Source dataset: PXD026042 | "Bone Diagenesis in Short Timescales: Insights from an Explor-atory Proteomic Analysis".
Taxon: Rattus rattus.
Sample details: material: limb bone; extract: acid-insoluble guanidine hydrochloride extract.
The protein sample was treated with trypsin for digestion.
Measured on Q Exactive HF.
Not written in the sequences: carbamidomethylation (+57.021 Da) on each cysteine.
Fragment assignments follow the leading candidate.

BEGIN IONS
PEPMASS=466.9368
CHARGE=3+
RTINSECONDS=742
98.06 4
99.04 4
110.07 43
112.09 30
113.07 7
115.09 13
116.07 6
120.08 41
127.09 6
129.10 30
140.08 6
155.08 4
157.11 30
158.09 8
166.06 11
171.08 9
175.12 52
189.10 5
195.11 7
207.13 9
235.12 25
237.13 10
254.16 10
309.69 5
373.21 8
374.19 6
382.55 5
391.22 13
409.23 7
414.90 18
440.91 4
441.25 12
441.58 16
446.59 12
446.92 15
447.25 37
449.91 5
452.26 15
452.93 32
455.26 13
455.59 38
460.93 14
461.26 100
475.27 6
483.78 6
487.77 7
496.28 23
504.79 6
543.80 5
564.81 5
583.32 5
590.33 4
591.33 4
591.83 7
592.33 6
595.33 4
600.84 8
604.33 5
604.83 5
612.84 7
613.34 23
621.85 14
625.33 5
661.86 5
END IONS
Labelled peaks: 110.07 [Imm-H]; 112.09 [Imm-R-NH3]; 157.11 [y1-H2O]; 158.09 [y1-NH3]; 175.12 [y1]; 207.13 [internal PH-CO]; 235.12 [internal PH]; 237.13 [b2-NH3]; 254.16 [b2]; 309.69 [y5^2]; 373.21 [b3-H2O]; 374.19 [b3-NH3]; 382.55 [y9^3]; 391.22 [b3]; 414.90 [y10^3]; 460.93 [parent-H2O^3]; 461.26 [parent-NH3^3]; 496.28 [y8-NH3^2]; 504.79 [y8^2]; 564.81 [y9-NH3^2]; 604.33 [b10-NH3^2]; 604.83 [b10-NH3^2 isotope]; 612.84 [b10^2]; 613.34 [y10-NH3^2]; 621.85 [y10^2]; 625.33 [b5]
Best match: RPHPHRRVSTR - very high, 99%
Mods: none
Chemical formula: C58H99N27O14
Calculated mass: 1397.7865 Da
Mass error: +1.5 ppm
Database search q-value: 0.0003
Protein: Matrix extracellular phosphoglycoprotein (Mepe, Q9ES02)
Residues the ladder does not order: P4-H5, R7-T10